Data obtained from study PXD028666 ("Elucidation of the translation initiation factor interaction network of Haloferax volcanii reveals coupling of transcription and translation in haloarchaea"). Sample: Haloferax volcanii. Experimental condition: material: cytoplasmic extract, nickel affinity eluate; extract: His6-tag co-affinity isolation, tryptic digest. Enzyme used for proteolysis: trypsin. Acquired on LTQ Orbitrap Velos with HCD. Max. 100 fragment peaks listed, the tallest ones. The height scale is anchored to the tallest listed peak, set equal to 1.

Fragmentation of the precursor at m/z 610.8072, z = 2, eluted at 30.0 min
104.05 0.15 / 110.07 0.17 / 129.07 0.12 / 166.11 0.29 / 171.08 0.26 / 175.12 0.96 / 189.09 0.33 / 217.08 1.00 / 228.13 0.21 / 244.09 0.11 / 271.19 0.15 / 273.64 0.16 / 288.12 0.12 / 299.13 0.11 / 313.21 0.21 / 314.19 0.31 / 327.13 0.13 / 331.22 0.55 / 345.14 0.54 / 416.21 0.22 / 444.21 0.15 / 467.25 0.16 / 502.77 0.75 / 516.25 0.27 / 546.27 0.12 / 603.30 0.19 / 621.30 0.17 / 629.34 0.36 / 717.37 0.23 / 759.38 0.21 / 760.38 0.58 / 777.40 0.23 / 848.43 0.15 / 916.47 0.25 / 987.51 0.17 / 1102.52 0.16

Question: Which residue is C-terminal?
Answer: R = arginine.

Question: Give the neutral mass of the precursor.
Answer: 1219.600 Da, which is the difference m/z − 1.00728 multiplied by 2.

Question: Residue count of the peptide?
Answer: It contains 11 residues.

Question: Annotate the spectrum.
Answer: 104.05 is imm. M, 129.07 is internal-AG, 175.12 is y1, 189.09 is a2, 217.08 is b2, 228.13 is internal-AGV, 244.09 is internal-DAG, 288.12 is b3, 313.21 is y2-H2O, 314.19 is y2-NH3, 327.13 is b4-H2O, 331.22 is y2, 345.14 is b4, 416.21 is a5, 444.21 is b5, 467.25 is y8(2+), 502.77 is y9(2+), 516.25 is y4-NH3, 629.34 is y5-NH3, 760.38 is y6-NH3, 777.40 is y6, 916.47 is y8-NH3, 987.51 is y9-NH3, 1102.52 is y10-NH3

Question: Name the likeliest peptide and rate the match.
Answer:
1. TDAGVMLSDRR, 0.99